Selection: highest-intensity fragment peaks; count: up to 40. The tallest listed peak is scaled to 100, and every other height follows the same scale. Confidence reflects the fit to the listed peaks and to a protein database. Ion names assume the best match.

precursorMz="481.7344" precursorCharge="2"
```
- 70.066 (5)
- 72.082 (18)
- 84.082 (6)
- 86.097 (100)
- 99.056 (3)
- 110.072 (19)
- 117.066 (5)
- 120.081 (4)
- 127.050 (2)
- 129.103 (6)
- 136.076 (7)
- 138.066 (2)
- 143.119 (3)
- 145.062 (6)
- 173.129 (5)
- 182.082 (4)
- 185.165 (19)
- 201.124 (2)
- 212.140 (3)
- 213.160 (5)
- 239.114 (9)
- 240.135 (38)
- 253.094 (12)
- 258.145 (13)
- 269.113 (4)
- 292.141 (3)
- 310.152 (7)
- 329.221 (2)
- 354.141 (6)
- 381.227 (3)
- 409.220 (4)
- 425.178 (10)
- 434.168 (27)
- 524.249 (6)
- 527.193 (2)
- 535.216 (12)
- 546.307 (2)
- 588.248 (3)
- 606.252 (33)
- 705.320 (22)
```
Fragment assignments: y1 +Y at 182.082 | y3 +HD at 434.168 | y4 +T at 535.216 | y5 +A at 606.252 | y6 +V at 705.320 | b2 +GS at 145.062 | b3 +L at 258.145 | y5-H2O at 588.248 | b2-H2O at 127.050 | b3-H2O at 240.135 | a2 at 117.066 | int SL-CO at 173.129 | int LV-CO at 185.165 | int SL at 201.124 | int LV at 213.160 | int TH at 239.114 | int HD at 253.094 | int ATH-H2O at 292.141 | int ATH at 310.152 | int THD at 354.141 | int VATH at 409.220 | int ATHD at 425.178 | V immonium at 72.082 | L/I immonium at 86.097 | H immonium at 110.072 | Y immonium at 136.076
Matches:
1) GSLVATHDY 0.99
Molecular formula: C42H63N11O15 | Calculated monoisotopic mass: 961.4505 Da | From protein: Pancreatic progenitor cell differentiation and proliferation factor (PPDPF, Q9H3Y8) | Protein positions: 8-16 | Taxon: Homo sapiens

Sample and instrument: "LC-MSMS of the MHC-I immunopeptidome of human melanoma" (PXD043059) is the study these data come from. Source species: Homo sapiens. No enzymatic digestion preceded the measurement of these peptides. Acquired on orbitrap.